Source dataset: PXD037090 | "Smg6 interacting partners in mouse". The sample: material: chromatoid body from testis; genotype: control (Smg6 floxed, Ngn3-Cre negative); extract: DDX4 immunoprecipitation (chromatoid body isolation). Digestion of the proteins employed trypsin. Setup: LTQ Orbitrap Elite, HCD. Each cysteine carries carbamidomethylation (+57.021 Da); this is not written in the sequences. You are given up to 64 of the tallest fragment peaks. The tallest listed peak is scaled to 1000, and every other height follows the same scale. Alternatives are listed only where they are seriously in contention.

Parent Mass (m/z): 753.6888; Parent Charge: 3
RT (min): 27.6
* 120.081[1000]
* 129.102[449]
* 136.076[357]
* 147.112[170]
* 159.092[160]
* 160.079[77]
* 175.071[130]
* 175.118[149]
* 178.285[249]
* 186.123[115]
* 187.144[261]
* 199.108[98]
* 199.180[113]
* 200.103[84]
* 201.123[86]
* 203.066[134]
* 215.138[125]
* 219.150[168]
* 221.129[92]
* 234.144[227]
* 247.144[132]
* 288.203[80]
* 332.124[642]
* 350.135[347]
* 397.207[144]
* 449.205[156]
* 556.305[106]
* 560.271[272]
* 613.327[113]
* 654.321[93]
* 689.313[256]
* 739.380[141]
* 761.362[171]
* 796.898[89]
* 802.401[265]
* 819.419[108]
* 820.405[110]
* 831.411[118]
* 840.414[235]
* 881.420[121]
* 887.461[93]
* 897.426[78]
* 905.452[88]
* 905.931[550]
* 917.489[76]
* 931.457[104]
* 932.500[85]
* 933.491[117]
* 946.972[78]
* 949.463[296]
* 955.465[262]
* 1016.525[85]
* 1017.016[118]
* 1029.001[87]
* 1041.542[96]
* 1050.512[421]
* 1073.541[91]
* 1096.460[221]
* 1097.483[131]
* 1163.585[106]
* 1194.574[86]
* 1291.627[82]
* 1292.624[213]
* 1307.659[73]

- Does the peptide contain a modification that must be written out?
  Modifications to report: none.

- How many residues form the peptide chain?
  19 residues in total.

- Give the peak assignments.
  147.112 (y1), 234.144 (y2), 397.207 (y3), 199.108 (y3^2+), 560.271 (y4), 689.313 (y5), 802.401 (y6), 949.463 (y7), 1050.512 (y8), 1163.585 (y9), 739.380 (y12^2+), 796.898 (y13^2+), 840.414 (y14^2+), 905.931 (y15^2+), 955.465 (y16^2+), 1029.001 (y17^2+), 203.066 (b2), 350.135 (b3), 449.205 (b4), 1096.460 (b10), 129.102 (y1-H2O), 931.457 (y7-H2O), 831.411 (y14-H2O^2+), 897.426 (y15-NH3^2+), 332.124 (b3-H2O), 175.071 (a2), 186.123 (int. GK), 187.144 (int. IT-CO), 215.138 (int. IT), 219.150 (int. FV-CO), 247.144 (int. FV), 120.081 (immonium F), 136.076 (immonium Y)

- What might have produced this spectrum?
  DSFVMSDGKEITFLEYYSK (prob. 99%)

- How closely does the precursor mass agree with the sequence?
  m/z (calc) = 753.6890; error = -0.3 ppm.

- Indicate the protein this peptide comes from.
  Piwi-like protein 2 (Piwil2, Q8CDG1), residues 438 to 456.

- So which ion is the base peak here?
  That peak, m/z 120.081, is immonium F: the immonium ion of phenylalanine.